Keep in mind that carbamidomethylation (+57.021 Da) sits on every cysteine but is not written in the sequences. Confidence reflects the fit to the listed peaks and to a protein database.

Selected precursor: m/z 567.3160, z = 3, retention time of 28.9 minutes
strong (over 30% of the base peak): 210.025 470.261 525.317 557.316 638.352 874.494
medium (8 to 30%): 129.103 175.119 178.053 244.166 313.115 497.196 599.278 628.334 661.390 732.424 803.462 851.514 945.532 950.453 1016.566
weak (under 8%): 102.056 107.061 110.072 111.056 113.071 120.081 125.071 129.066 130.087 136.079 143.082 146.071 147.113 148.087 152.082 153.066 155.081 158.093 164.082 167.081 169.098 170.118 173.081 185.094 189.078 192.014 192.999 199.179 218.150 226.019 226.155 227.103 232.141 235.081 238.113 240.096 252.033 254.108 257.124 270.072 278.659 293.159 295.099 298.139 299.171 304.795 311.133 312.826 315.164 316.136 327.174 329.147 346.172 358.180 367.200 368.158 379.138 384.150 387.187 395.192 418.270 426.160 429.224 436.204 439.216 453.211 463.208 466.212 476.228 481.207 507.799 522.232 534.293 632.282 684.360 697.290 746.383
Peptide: VKAEQQAAAAAKDTVAK (prob. 99%)
Modified residues: none
Chemical formula: C72H126N22O25
Precursor error: -0.2 ppm
Explained intensity: 27%
Cleavages seen: 11 of 16
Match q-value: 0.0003
Taxon: Chlamydomonas reinhardtii
Neutral mass: 1698.926 Da
Residues whose order the peaks leave open: K2-Q5, K12-D13, T14-V15
Identified fragments: y1 +K (147.11); y2 +A (218.15); y4 +TV (418.27); y6 +KD (661.39); y7 +A (732.42); y8 +A (803.46); y9 +A (874.49); y10 +A (945.53); y11 +A (1016.57); y16 3+ (534.29); b5 2+ (278.66); b6 +Q (684.36); y1-H2O (129.10); y1-NH3 (130.09); y13-NH3 2+ (628.33); internal AEQ-H2O (311.13); internal AKD (315.16); internal AEQ (329.15); internal DTVA (387.19); imm(E) (102.06)

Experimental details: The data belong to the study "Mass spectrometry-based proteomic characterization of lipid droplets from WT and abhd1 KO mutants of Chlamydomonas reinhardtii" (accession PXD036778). The biological material was derived from Chlamydomonas reinhardtii. Lipid droplets isolated by sucrose gradient flotation from French-press lysed N-starved cells, detergent and salt washed, trypsin digested, nanoLC-MS/MS on Q Exactive HF, label-free. The sample: material: isolated lipid droplets; treatment: nitrogen starvation; genotype: abhd1-1 knockout. Digestion enzyme: trypsin. Instrument of acquisition: Q Exactive HF.